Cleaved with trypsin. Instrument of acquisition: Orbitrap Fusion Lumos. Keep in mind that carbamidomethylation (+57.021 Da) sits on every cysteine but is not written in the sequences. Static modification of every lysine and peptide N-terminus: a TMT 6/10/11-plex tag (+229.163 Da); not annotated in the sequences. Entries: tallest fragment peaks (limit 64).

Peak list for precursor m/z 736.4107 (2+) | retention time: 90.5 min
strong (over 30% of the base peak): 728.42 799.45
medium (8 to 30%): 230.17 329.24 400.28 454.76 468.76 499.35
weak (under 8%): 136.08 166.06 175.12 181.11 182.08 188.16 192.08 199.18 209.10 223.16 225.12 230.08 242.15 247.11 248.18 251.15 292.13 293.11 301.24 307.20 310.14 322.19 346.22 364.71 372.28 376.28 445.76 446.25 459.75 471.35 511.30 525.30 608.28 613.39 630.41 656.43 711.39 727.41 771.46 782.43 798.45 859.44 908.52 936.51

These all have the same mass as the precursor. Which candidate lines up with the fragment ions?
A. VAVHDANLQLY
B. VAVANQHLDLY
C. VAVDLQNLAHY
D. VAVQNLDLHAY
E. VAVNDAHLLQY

E - VAVNDAHLLQY. Count of matched b and y ions: 7 for A, 4 for B, 4 for C, 4 for D and 12 for E.

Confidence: firm, 99%
Interpreted peaks: y1 182.08, y2 310.14, y7 859.44, b1 329.24, b2 400.28, b3 499.35, b4 613.39, b5 728.42, b6 799.45, b7 936.51, b7²⁺ 468.76, b8²⁺ 525.30, y2-H2O 292.13, y2-NH3 293.11, b5-NH3 711.39, b6-NH3 782.43, b7-H2O²⁺ 459.75, a1 301.24, a2 372.28, a3 471.35, a6 771.46, a7 908.52, internal-AH-CO 181.11, internal-AH 209.10, internal-HL-CO 223.16, internal-ND 230.08, internal-LQ 242.15, internal-HL 251.15, internal-AHL 322.19, Imm-Y 136.08, tag ion 230.17